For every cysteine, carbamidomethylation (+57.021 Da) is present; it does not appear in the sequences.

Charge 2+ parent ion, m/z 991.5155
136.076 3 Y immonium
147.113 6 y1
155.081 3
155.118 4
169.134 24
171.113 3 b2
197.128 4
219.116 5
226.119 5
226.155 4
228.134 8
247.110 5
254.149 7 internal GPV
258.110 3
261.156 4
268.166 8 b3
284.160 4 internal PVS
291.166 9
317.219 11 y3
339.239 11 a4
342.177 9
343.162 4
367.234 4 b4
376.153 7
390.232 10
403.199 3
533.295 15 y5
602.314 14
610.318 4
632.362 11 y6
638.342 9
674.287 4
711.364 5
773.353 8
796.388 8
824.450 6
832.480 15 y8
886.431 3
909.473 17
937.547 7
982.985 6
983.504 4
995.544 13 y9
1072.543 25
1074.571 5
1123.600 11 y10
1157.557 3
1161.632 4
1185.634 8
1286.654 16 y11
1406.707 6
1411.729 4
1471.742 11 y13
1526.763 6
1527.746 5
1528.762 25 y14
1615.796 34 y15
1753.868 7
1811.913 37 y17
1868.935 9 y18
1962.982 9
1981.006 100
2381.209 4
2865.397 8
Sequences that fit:
1. LGPVSGGQYQYSIVTDGLK | near certain, 99%
Elemental formula: C89H140N22O29 | Error: +0.4 ppm | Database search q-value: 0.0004 | From protein: Lipocalin/cytosolic fatty-acid binding domain-containing protein (NEMVEDRAFT_v1g170611, A7SH61) | Residues: 117-135 | Observed mass: 1981.016 Da

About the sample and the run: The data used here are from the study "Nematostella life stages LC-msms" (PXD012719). Biological source: Nematostella vectensis. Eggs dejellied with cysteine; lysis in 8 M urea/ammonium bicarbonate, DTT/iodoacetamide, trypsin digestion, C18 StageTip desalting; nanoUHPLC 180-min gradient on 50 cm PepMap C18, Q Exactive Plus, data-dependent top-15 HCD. Digest: trypsin. Note that fragments of known charge are reported as if singly charged.